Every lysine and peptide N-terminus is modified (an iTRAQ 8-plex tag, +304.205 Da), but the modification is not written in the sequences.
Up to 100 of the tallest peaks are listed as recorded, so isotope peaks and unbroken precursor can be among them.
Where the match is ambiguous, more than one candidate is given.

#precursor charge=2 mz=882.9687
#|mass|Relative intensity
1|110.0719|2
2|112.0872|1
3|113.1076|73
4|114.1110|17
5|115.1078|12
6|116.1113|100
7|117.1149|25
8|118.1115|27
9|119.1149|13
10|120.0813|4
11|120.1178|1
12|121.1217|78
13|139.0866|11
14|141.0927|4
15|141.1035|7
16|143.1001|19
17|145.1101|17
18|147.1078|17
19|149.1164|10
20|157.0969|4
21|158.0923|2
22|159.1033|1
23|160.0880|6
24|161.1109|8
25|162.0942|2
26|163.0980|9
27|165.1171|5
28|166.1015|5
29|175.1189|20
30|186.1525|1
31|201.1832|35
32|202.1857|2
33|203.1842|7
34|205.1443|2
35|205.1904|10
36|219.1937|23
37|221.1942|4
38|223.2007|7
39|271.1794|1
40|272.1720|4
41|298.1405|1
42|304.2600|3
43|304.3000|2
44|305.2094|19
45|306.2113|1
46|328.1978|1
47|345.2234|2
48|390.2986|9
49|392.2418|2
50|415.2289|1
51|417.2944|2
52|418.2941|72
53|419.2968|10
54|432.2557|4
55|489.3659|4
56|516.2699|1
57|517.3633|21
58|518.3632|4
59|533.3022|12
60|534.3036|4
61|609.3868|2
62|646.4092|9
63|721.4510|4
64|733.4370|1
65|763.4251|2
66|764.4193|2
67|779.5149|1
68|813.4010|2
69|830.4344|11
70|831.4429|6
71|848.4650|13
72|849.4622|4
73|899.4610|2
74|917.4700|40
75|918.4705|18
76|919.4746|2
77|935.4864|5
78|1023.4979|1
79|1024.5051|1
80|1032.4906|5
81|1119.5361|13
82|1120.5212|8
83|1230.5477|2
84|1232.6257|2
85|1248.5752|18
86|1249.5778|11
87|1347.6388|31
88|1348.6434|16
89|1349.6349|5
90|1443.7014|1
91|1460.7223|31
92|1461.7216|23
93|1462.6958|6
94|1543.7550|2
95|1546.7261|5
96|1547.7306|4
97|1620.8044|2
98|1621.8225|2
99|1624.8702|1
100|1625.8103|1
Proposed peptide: LVESDSPAETSGLR - firm
Modified residues: only the fixed ones
Molecular formula: C67[13C]7H125N20[15N]O28
Precursor error: +1.2 ppm
Share of listed intensity explained: 69%
Backbone bonds with an ion: 10 of 13
Protein match: Na(+)/H(+) exchange regulatory cofactor NHE-RF1 (NHERF1, A0A3Q1GPF9)
Location: 39-52
Fragment matches:
mz,ion
112.0872,Imm-R-NH3
113.1076,reporter
114.1110,reporter
115.1078,reporter
116.1113,reporter
117.1149,reporter
118.1115,reporter
119.1149,reporter
120.1178,reporter
121.1217,reporter
158.0923,y1-NH3
175.1189,y1
271.1794,y2-NH3
298.1405,int. PAE
305.2094,cleaved tag
306.2113,cleaved tag isotope
328.1978,y3-NH3
345.2234,y3
390.2986,a1
415.2289,y4-NH3
418.2941,b1
419.2968,b1 isotope
432.2557,y4
489.3659,a2
516.2699,y5-NH3
517.3633,b2
518.3632,b2 isotope
533.3022,y5
534.3036,y5 isotope
646.4092,b3
733.4370,b4
813.4010,y8-NH3
830.4344,y8
831.4429,y8 isotope
848.4650,b5
849.4622,b5 isotope
899.4610,y9-H2O
917.4700,y9
918.4705,y9 isotope
919.4746,y9 2nd isotope
935.4864,b6
1032.4906,y10
1119.5361,y11
1230.5477,y12-H2O
1232.6257,b9
1248.5752,y12
1249.5778,y12 isotope
1347.6388,y13
1348.6434,y13 isotope

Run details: The biological source of the sample is Acanthochromis polyacanthus. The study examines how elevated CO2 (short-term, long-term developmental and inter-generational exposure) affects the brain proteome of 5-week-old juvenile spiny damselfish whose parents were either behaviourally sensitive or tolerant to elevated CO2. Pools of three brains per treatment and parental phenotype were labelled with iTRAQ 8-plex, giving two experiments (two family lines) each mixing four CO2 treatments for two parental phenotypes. Whole brain proteins from AllPrep flow-through, acetone precipitated, urea lysis, trypsin digestion, Sep-Pak desalting, iTRAQ 8-plex labelling of pooled samples, SCX fractionation into 15 fractions, nanoLC-MS/MS on Q Exactive HF, positive mode, top-10 HCD, three technical replicates. Experimental condition: material: whole brain; time: juvenile, 5 weeks old; extract: protein, tryptic peptides, SCX fractionated; mixed channels: control and elevated CO2 (short-term, long-term, inter-generational) for sensitive and tolerant parental phenotypes. Proteins were digested with trypsin. Source instrument: Q Exactive HF.